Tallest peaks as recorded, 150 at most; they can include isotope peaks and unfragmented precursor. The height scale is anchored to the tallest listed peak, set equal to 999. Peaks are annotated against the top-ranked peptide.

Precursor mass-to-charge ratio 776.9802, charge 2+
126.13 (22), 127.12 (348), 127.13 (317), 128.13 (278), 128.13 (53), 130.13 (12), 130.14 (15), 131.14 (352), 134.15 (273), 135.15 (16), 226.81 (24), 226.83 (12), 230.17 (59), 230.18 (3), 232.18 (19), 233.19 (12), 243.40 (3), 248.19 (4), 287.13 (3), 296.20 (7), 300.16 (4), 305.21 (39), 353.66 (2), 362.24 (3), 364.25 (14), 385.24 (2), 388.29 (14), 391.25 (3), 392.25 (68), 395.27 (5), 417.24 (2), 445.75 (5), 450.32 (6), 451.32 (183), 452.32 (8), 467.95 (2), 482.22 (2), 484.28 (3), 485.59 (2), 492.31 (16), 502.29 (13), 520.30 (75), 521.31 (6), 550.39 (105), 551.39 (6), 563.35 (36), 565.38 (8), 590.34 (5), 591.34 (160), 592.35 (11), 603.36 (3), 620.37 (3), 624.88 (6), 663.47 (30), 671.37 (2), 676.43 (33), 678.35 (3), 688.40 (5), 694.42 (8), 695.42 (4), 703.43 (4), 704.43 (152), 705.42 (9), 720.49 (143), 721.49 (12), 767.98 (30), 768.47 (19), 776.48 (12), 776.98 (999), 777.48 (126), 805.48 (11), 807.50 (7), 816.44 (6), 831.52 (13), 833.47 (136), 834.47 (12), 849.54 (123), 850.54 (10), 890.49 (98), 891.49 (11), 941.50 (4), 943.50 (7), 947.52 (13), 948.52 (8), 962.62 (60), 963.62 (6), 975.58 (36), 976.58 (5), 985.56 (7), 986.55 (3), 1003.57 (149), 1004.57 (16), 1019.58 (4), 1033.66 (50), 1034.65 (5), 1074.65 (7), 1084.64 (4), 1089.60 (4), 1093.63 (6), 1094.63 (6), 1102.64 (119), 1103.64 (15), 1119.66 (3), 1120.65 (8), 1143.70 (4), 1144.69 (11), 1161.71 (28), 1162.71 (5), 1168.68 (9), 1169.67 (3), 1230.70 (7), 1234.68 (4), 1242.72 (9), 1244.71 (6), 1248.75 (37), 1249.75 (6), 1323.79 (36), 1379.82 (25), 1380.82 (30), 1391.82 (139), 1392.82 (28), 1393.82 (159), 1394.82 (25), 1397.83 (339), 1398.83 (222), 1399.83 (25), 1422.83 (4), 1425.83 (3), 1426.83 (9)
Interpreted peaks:
y1+ 451.32
y2+ 550.39
y3+ 663.47
y4+ 720.49
y5+ 849.54
y6+ 962.62
y7+ 1033.66
y8+ 1161.71
b1+ 392.25
b2+ 520.30
b3+ 591.34
b4+ 704.43
b5+ 833.47
b6+ 890.49
b7+ 1003.57
b8+ 1102.64
y5-H2O+ 831.52
y8-H2O+ 1143.70
y8-NH3+ 1144.69
b2-H2O+ 502.29
b5-NH3+ 816.44
b7-H2O+ 985.56
b7-NH3+ 986.55
b8-H2O+ 1084.64
a1+ 364.25
a2+ 492.31
a3+ 563.35
a4+ 676.43
a5+ 805.48
a7+ 975.58
a8+ 1074.65
precursor-H2O++ 767.98
precursor++ 776.98
internal IEG 300.16
intact tag 305.21
tag reporter 126.13
tag reporter 127.12
tag reporter 127.13
tag reporter 128.13
tag reporter 128.13
tag reporter 130.13
tag reporter 130.14
tag reporter 131.14
tag reporter 134.15
tag reporter 135.15
y1+ isotope 452.32
b2+ isotope 521.31
y2+ isotope 551.39
b3+ isotope 592.35
b4+ isotope 705.42
y4+ isotope 721.49
precursor-H2O++ isotope 768.47
precursor++ isotope 777.48
b5+ isotope 834.47
y5+ isotope 850.54
b6+ isotope 891.49
y6+ isotope 963.62
a7+ isotope 976.58
b7+ isotope 1004.57
y7+ isotope 1034.65
b8+ isotope 1103.64
y8+ isotope 1162.71
Matches:
- [TMTpro]-SQAIEGLVK[TMTpro] (0.99)
Modifications: a TMTpro tag on the N-terminus and a TMTpro tag on K9
Elemental formula: C57[13C]14H123N13[15N]4O20
Calculated mass: 1551.9481 Da
Error: -1.5 ppm
Bond coverage: 8 of 8
Precursor neutral mass: 1551.946 Da

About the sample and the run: Proteolysis: trypsin. Spectra were acquired on Orbitrap Fusion Lumos.